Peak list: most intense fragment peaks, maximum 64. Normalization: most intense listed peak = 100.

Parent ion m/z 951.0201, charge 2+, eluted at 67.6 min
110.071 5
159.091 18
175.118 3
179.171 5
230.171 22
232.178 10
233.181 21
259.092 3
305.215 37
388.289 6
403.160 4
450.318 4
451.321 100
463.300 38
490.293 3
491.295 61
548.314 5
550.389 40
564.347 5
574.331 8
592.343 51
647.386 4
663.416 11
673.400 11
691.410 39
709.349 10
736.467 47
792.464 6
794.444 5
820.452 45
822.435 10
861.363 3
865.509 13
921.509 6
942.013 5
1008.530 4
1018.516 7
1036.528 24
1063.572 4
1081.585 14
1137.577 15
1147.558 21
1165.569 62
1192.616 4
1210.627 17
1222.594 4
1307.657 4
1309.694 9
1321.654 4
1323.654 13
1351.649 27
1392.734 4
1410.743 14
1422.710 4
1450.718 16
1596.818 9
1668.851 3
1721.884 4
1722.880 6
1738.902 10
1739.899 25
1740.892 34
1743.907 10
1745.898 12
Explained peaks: 159.091 -> imm W, 259.092 -> int EE, 305.215 -> intact tag, 403.160 -> int SEW, 451.321 -> y1, 463.300 -> a1, 491.295 -> b1, 550.389 -> y2, 564.347 -> a2, 574.331 -> b2-18, 592.343 -> b2, 663.416 -> a3, 673.400 -> b3-18, 691.410 -> b3, 736.467 -> y3, 820.452 -> b4, 865.509 -> y4, 942.013 -> prec-18(2+), 1008.530 -> a6, 1018.516 -> b6-18, 1036.528 -> b6, 1063.572 -> y6-18, 1081.585 -> y6, 1137.577 -> a7, 1147.558 -> b7-18, 1165.569 -> b7, 1192.616 -> y7-18, 1210.627 -> y7, 1309.694 -> y8, 1323.654 -> a8, 1351.649 -> b8, 1392.734 -> y9-18, 1410.743 -> y9, 1450.718 -> b9
Peptide: [TMTpro]-WTVEESEWVK[TMTpro] 0.99
PTMs: a TMTpro tag on the N-terminus and a TMTpro tag on K10
Mass error: +1.5 ppm
Explained intensity: 75%
Bonds covered: 8 of 9
Source protein: Telomeric repeat-binding factor 2 (TERF2, Q15554)
Position in protein: 492-501
Organism: Homo sapiens
Neutral mass: 1900.026 Da
Residues the ladder does not order: E5-S6

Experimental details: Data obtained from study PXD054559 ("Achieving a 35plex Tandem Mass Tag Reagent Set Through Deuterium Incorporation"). Sample source (organism): Homo sapiens. Sample conditions: material: cells. The protein sample was treated with trypsin for digestion. Ion dissociation was performed by HCD.